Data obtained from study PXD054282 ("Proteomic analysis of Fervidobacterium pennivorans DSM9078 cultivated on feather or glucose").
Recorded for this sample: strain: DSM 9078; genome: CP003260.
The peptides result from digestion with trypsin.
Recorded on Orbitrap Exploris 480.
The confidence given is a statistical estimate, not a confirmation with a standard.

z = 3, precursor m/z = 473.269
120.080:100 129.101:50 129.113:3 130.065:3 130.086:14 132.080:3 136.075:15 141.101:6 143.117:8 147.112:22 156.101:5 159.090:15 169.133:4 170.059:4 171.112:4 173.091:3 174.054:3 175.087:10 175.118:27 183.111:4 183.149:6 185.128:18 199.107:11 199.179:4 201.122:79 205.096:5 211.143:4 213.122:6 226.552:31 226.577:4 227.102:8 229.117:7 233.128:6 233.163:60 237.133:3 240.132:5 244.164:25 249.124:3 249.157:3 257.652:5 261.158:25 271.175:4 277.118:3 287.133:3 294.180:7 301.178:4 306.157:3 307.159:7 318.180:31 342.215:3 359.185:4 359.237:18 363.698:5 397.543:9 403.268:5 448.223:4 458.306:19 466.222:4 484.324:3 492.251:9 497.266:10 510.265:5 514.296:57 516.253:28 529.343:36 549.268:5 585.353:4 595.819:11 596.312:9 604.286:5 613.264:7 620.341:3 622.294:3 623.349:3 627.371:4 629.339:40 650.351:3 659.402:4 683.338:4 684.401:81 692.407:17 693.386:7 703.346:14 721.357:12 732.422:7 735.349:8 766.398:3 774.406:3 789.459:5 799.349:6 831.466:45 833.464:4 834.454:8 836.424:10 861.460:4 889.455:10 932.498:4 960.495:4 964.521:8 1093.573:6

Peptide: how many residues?
Residues: 12.

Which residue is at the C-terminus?
Arginine, R.

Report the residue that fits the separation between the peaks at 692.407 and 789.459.
A residue mass of 97.053, that of proline (P), matches the observed gap of 97.052.

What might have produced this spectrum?
MRIDLPYAVALR
Estimated confidence: confident

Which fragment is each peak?
  129.113 immonium R
  136.075 immonium Y
  175.118 y(1)
  201.122 b(3)++
  271.175 y(2)-NH3
  342.215 y(3)-NH3
  359.237 y(3)
  363.698 b(6)++
  458.306 y(4)
  516.253 b(4)
  529.343 y(5)
  629.339 b(5)
  692.407 y(6)
  789.459 y(7)
  861.460 a(7)
  889.455 b(7)
  932.498 a(8)
  960.495 b(8)

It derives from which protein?
Cobalamin binding protein (Ferpe_1994, H9UEU9), residues 272 to 283.

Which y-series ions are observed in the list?
y1, y3, y4, y5, y6 and y7.

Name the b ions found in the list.
b3, b4, b5, b6, b7 and b8.

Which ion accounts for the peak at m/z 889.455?
The m/z 889.455 peak is b(7), meaning the first 7 residues (MRIDLPY), charge 1+.